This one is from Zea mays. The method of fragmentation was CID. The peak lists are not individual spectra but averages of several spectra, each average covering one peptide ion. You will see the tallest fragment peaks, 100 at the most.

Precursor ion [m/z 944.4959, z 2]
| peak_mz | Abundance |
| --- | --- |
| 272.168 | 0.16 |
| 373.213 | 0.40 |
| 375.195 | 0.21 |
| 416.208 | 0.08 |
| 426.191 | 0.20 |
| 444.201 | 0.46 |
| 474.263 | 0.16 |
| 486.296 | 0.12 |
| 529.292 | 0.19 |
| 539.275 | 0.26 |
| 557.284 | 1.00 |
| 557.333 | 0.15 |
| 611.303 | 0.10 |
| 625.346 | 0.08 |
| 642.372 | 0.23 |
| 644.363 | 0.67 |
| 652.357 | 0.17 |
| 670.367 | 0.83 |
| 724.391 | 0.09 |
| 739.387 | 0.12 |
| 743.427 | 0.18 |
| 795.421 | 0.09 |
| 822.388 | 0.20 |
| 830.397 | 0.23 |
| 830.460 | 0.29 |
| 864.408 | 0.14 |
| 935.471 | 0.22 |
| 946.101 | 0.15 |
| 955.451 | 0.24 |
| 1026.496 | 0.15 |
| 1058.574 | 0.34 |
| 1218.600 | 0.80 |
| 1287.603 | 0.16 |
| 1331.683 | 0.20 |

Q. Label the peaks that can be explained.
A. y2 +PR at 272.168 | y3 +T at 373.213 | y4 +L at 486.296 | y5 +A at 557.333 | y6 +S at 644.363 | y7 +V at 743.427 | y8 +S at 830.460 | y10 +ID at 1058.574 | y11 +C(cam) at 1218.600 | b5 at 444.201 | b6 +L at 557.284 | b7 +I at 670.367 | b8 +C(cam) at 830.397 | b5-H2O at 426.191 | b6-H2O at 539.275 | b7-H2O at 652.357 | a5 at 416.208 | a6 at 529.292 | a7 at 642.372 | parent-H2O 2+ at 935.471

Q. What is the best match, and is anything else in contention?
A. {"SGAIDLIC(cam)IDSVSALTPR": "99%"}

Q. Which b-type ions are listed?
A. b5, b6, b7 and b8.